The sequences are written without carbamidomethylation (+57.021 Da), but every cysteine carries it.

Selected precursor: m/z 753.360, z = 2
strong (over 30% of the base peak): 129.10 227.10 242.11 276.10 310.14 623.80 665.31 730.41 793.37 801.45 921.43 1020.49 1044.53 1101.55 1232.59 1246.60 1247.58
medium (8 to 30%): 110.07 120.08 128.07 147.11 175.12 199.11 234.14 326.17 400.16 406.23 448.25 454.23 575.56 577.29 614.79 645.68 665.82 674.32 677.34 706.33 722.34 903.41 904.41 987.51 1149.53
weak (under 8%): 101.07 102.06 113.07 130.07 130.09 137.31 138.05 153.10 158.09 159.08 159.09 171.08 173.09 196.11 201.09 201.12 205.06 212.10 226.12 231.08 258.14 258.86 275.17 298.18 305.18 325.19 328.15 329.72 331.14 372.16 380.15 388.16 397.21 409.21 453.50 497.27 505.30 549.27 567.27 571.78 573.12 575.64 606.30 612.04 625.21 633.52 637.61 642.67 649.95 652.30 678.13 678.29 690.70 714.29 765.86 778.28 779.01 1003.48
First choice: ASTPEVQSEQ[+0.9840]SSVR
Assignment confidence: confident
Mods: deamidation on Q10
Calculated mass: 1504.7005 Da
Intensity explained: 51%
Cleavages seen: 10 of 13
Measured neutral mass: 1504.705 Da
Order not shown by the fragments: A1-S2, S11-V13
Ion assignments: 101.07 is immonium Q, 102.06 is immonium E, 158.09 is y_1-NH3, 159.08 is b_2, 175.12 is y_1, 199.11 is int TP, 227.10 is int PE, 242.11 is b_3-H2O, 310.14 is int TPE-H2O, 326.17 is int PEV, 328.15 is int TPE, 448.25 is y_4, 454.23 is int PEVQ, 567.27 is b_6-H2O, 577.29 is y_5, 614.79 is y_11-H2O(2+), 623.80 is y_11(2+), 665.31 is y_12-H2O(2+), 674.32 is y_12(2+), 706.33 is y_6, 793.37 is y_7, 903.41 is y_8-H2O, 921.43 is y_8, 1003.48 is y_9-NH3, 1020.49 is y_9, 1149.53 is y_10, 1246.60 is y_11

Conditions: Material from Homo sapiens was analysed. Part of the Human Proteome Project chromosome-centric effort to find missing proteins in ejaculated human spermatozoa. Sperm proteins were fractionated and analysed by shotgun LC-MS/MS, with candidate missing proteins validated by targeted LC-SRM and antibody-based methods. The sample: material: ejaculated spermatozoa. The proteins were cleaved with trypsin. Which fragmentation method? HCD.